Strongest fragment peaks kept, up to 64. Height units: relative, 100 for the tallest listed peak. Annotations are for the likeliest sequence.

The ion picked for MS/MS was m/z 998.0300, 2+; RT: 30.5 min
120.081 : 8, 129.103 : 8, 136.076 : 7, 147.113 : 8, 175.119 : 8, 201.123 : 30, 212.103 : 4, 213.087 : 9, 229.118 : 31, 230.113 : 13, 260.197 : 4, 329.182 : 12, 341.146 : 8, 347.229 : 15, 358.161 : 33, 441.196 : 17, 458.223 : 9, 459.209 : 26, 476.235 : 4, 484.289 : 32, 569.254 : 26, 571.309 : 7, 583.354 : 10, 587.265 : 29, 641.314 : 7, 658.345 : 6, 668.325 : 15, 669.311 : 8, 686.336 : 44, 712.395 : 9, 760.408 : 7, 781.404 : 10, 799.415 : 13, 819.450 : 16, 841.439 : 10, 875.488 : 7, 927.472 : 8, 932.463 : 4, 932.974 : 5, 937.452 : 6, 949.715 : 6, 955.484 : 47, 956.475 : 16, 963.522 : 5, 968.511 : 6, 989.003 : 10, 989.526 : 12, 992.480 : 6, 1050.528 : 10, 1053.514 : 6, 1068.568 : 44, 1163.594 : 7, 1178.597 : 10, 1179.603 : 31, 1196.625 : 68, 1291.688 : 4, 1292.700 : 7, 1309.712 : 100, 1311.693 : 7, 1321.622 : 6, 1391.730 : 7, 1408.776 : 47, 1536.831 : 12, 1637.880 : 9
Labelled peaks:
147.113  y1 +K
260.197  y2 +L
347.229  y3 +S
484.289  y4 +H
583.354  y5 +V
712.395  y6 +Q(deam)
841.439  y7 +E
955.484  y8 +N
1068.568  y9 +L
1196.625  y10 +Q
1309.712  y11 +I
1408.776  y12 +V
1536.831  y13 +Q
1637.880  y14 +T
819.450  y14^2
229.118  b2 +DL
358.161  b3 +E
459.209  b4 +T
587.265  b5 +Q
686.336  b6 +V
799.415  b7 +I
927.472  b8 +Q
129.103  y1-H2O
1179.603  y10-NH3
1291.688  y11-H2O
1292.700  y11-NH3
760.408  y13-NH3^2
441.196  b4-H2O
569.254  b5-H2O
668.325  b6-H2O
669.311  b6-NH3
781.404  b7-H2O
201.123  a2
989.003  precursor-H2O^2
212.103  internal-TQ-H2O
230.113  internal-TQ
329.182  internal-TQV
458.223  internal-ETQV
Peptide matches:
- DLETQVIQLNEQ(deam)VHSLK [99%]
Mods: deamidation on Q12 | Elemental formula: C86H143N23O31 | Cleavages seen: 15 of 16 | Species: Homo sapiens | Precursor neutral mass: 1994.045 Da

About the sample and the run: The specimen is from Homo sapiens. The sample: run type: fraction series; strain: HEK293; material: cells; fraction: 09. The digest was prepared with trypsin. Fragmentation was carried out by HCD.